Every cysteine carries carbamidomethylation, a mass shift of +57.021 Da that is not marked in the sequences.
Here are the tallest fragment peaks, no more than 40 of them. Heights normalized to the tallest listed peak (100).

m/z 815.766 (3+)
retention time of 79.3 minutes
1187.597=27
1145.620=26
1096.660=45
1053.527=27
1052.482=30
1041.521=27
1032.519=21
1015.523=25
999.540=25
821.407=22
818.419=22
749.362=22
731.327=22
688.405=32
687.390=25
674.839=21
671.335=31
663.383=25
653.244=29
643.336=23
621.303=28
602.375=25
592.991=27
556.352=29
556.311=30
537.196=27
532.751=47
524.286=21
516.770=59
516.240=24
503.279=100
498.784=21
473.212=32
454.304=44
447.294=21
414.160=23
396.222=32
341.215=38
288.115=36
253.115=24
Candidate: LLNLFSNETILENQEAINELK, high, 90%
Molecular formula: C108H177N27O37; Calculated monoisotopic mass: 2444.2799 Da; Matched intensity: 30%; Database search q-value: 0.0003; Protein: MutS domain V (SAMN05444388_12131, A0A1M5VZC1); Neutral mass: 2444.276 Da
What each peak is:
1187.597=27 "y10"
1145.620=26 "b10"
1096.660=45 "none"
1053.527=27 "none"
1052.482=30 "none"
1041.521=27 "y9-NH3"
1032.519=21 "b9"
1015.523=25 "b9-NH3"
999.540=25 "none"
821.407=22 "none"
818.419=22 "none"
749.362=22 "none"
731.327=22 "none"
688.405=32 "b6"
687.390=25 "y6"
674.839=21 "none"
671.335=31 "none"
663.383=25 "none"
653.244=29 "none"
643.336=23 "none"
621.303=28 "none"
602.375=25 "none"
592.991=27 "none"
556.352=29 "none"
556.311=30 "none"
537.196=27 "none"
532.751=47 "none"
524.286=21 "none"
516.770=59 "none"
516.240=24 "none"
503.279=100 "y4"
498.784=21 "none"
473.212=32 "none"
454.304=44 "b4"
447.294=21 "none"
414.160=23 "none"
396.222=32 "none"
341.215=38 "b3"
288.115=36 "none"
253.115=24 "none"

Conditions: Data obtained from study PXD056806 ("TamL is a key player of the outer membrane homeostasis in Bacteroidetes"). Sampled organism(s): Flavobacterium johnsoniae. Sample conditions: medium: CYE medium. Proteolytic enzyme: trypsin. Instrument of acquisition: timsTOF Pro.